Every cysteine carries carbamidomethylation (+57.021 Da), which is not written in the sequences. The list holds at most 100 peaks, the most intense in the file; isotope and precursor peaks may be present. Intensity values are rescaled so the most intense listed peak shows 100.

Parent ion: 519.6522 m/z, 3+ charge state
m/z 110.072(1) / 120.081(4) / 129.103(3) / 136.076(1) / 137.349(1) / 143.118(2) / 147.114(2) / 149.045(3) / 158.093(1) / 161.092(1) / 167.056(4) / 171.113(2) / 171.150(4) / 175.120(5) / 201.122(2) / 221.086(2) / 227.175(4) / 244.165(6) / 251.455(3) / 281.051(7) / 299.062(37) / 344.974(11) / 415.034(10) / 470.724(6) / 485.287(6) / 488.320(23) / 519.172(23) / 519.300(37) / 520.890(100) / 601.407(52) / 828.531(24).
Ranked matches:
#1 VVGITSATGGLLSLLR	strong
Chemical formula: C69H125N19O21
Calculated mass: 1555.9297 Da
Intensity explained: 30%
Cleavages seen: 4 of 15
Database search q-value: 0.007
Measured neutral mass: 1555.935 Da
Peak identities: 143.118 (internal GI-CO); 158.093 (y1-NH3); 171.113 (internal GI); 171.150 (a2); 175.120 (y1); 201.122 (internal LS); 227.175 (internal LL); 488.320 (y4); 601.407 (y5); 828.531 (y8)

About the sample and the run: The study's record names Homo sapiens and Toxoplasma gondii RH. Enzyme: trypsin. The peptides were measured on Q Exactive HF.